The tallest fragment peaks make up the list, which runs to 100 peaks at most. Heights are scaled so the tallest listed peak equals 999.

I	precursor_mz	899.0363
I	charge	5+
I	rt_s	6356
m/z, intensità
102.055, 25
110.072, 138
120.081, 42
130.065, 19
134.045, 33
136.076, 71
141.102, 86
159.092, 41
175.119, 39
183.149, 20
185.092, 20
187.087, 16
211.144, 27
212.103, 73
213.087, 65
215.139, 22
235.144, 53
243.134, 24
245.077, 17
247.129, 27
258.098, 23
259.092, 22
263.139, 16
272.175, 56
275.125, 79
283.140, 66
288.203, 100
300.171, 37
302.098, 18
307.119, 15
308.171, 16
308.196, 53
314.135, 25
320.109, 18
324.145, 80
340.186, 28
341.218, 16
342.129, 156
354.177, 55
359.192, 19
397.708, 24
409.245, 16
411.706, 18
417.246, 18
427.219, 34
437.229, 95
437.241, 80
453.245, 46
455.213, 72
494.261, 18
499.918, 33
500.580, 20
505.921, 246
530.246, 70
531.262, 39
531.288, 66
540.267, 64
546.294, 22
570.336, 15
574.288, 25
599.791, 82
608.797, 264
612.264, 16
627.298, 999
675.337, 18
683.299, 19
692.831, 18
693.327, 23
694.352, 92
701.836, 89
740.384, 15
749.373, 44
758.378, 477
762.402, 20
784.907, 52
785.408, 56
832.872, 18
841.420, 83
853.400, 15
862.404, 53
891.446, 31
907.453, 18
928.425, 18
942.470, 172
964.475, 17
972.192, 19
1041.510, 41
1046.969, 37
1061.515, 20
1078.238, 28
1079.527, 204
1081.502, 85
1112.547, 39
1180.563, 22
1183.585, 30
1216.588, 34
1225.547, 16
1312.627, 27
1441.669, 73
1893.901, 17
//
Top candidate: SKRGMLTLKYPMEHGIITN(deam)WDDMEKIWHHTFYNELR - 0.60; else SKRGMLTLKYPMEHGIITNWDDMEKIWHHTFYNELR via the M+1 peak - 0.30
A deamidated peptide is hard to tell from a heavier isotope of the unmodified one.
Precursor neutral mass: 4490.145 Da
What each peak is, taking the likeliest candidate:
  758.38 y11++
  608.80 y9++
  505.92 y11+++
  1079.53 y8
  942.47 y7
  110.07 immonium H
  288.20 y2
  437.23 int(IWH)
  694.35 y5
  701.84 y10++
  841.42 y6
  599.79 y9-H2O++
  136.08 immonium Y
  531.29 y4
  540.27 y8++
  749.37 y11-H2O++
  120.08 immonium F
  159.09 immonium W
  531.26 y8-H2O++
  175.12 y1
  1216.59 y9
  102.06 immonium E
  574.29 int(IWHH)
  693.33 y10-NH3++
  1061.52 y8-H2O
  692.83 y10-H2O++
  417.25 y3
  308.17 int(HGI)

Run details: Biological source: Homo sapiens. The study maps site-specific nuclear protein phosphorylation in resting T lymphocytes and in T lymphocytes stimulated with IL-2 for five minutes. SILAC labelling mixes both states in every run, and phosphopeptides were enriched with TiO2. The experiment was done in three biological replicates, each fractionated into several runs. SILAC-labelled resting and IL-2-stimulated (5 min) T lymphocytes were mixed, nuclei isolated, proteins digested, phosphopeptides enriched with TiO2 beads and fractionated; LC-MS/MS on a Q Exactive. Recorded for this sample: material: T lymphocyte nuclei; silac mix: resting vs IL-2 stimulated 5 min. The data were collected using HCD fragmentation.